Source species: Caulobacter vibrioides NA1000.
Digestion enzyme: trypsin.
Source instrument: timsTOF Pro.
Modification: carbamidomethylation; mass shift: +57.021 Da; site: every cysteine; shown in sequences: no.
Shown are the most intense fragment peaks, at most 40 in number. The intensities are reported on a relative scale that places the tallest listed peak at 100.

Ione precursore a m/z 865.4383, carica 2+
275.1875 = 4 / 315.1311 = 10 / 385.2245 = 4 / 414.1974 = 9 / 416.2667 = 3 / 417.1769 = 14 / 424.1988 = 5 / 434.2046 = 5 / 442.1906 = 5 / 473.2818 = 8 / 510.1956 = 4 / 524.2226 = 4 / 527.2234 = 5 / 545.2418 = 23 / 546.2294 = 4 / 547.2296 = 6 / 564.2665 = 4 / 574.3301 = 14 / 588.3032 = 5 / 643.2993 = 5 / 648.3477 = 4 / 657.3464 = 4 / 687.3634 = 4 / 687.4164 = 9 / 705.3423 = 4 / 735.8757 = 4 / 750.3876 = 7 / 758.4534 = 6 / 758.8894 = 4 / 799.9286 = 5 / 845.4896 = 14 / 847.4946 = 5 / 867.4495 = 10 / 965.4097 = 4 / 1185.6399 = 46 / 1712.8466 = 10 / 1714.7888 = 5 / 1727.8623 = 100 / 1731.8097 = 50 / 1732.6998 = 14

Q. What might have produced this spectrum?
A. MVGEQPGWSALTGQIR, near certain

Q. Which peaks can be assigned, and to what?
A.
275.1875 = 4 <?> / 315.1311 = 10 <int GEQ> / 385.2245 = 4 <?> / 414.1974 = 9 <int VGEQ> / 416.2667 = 3 <y3> / 417.1769 = 14 <b4> / 424.1988 = 5 <?> / 434.2046 = 5 <?> / 442.1906 = 5 <?> / 473.2818 = 8 <y4> / 510.1956 = 4 <?> / 524.2226 = 4 <?> / 527.2234 = 5 <b5-H2O> / 545.2418 = 23 <b5> / 546.2294 = 4 <?> / 547.2296 = 6 <?> / 564.2665 = 4 <?> / 574.3301 = 14 <y5> / 588.3032 = 5 <?> / 643.2993 = 5 <?> / 648.3477 = 4 <y12-H2O^2> / 657.3464 = 4 <y12^2> / 687.3634 = 4 <?> / 687.4164 = 9 <y6> / 705.3423 = 4 <?> / 735.8757 = 4 <?> / 750.3876 = 7 <y14^2> / 758.4534 = 6 <y7> / 758.8894 = 4 <?> / 799.9286 = 5 <y15^2> / 845.4896 = 14 <y8> / 847.4946 = 5 <?> / 867.4495 = 10 <?> / 965.4097 = 4 <?> / 1185.6399 = 46 <y11> / 1712.8466 = 10 <?> / 1714.7888 = 5 <?> / 1727.8623 = 100 <?> / 1731.8097 = 50 <?> / 1732.6998 = 14 <?>

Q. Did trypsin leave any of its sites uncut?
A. No.